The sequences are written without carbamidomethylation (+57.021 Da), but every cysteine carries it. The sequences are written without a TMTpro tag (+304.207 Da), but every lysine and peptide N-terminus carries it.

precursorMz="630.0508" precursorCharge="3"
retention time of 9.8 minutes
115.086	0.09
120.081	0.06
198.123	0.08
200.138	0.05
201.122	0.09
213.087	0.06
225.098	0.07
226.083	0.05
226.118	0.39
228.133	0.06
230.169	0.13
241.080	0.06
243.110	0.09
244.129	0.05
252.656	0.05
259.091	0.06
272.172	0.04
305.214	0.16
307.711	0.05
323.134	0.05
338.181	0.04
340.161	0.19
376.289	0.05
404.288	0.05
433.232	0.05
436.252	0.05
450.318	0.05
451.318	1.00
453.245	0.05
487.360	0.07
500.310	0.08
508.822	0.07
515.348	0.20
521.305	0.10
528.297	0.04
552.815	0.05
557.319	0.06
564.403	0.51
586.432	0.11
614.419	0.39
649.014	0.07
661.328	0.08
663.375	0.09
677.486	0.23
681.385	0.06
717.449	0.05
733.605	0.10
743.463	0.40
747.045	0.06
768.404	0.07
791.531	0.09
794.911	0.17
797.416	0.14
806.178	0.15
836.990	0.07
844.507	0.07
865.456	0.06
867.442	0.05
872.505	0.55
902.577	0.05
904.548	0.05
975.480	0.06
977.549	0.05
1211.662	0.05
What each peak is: int(PQ-CO) 198.123 | int(NL-CO) 200.138 | int(PQ) 226.118 | int(NL) 228.133 | int(EE-H2O) 241.080 | int(QN) 243.110 | int(EE) 259.091 | tag ion 305.214 | int(PQN) 340.161 | y1 451.318 | int(PQNL) 453.245 | a2 487.360 | y6-NH3++ 500.310 | y6++ 508.822 | b2 515.348 | y2 564.403 | a3 586.432 | b3 614.419 | y3 677.486 | b4 743.463 | y4 791.531 | a5 844.507 | b5 872.505 | b8 1211.662
Suggested sequence: PLVEEPQNLIK, high
Mods: only the fixed ones
Error: -1.1 ppm
Intensity explained: 64%
Backbone bonds with an ion: 8 of 10
Protein match: Albumin (ALB, P02768)
Location: 403-413
Protein's organism: Homo sapiens
Observed mass: 1887.131 Da
Order taken from the database: P1-L2, P6-Q7

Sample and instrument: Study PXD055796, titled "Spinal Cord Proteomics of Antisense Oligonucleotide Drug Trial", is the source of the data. Taxon: Homo sapiens. Experimental condition: run type: fraction series; material: spinal cord tissue; extract: high-pH reversed-phase peptide fraction; fraction: 87. Protease used: trypsin. Spectra were acquired by HCD fragmentation; the instrument was Orbitrap Astral.